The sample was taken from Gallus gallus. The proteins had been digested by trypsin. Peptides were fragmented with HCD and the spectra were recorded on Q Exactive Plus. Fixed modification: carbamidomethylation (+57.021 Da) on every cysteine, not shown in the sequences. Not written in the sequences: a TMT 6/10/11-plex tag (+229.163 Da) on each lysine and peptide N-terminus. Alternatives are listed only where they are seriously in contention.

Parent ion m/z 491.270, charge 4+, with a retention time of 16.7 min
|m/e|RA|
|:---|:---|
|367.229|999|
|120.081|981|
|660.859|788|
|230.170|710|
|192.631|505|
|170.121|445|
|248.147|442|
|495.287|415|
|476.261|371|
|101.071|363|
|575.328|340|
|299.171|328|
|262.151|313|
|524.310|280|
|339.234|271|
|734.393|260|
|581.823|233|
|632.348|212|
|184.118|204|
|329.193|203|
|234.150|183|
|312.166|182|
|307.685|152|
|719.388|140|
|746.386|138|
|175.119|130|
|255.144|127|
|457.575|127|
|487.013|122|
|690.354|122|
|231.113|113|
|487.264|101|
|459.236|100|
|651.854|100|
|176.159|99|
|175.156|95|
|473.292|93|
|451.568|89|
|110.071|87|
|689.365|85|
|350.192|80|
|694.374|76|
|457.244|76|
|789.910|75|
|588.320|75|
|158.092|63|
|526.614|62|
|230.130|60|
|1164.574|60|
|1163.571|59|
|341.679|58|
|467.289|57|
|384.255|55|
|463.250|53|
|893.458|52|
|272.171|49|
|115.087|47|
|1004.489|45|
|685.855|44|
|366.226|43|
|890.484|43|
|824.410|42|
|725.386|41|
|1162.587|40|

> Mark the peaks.
101.071 → Q immonium
110.071 → H immonium
120.081 → F immonium
158.092 → y1-NH3
175.119 → y1
184.118 → b1^2+
230.170 → intact tag
248.147 → b2^2+
255.144 → y2-NH3
272.171 → y2
312.166 → y3-NH3
329.193 → y3
339.234 → a1
341.679 → b4-NH3^2+
350.192 → b4^2+
367.229 → b1
459.236 → y4-NH3
463.250 → b8^3+
467.289 → a2
473.292 → internal-DK
476.261 → y4
487.013 → parent-NH3^4+
487.264 → parent-NH3^4+ M+1
495.287 → b2
524.310 → y7^2+
575.328 → y5
581.823 → y8^2+
588.320 → internal-DKD
632.348 → y9^2+
651.854 → y10-H2O^2+
660.859 → y10^2+
685.855 → b8-NH3^2+
689.365 → internal-TDKD
690.354 → y6
694.374 → b8^2+
725.386 → y11-H2O^2+
734.393 → y11^2+
789.910 → y12-NH3^2+

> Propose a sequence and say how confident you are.
HQFGTDKDVFGPR 99%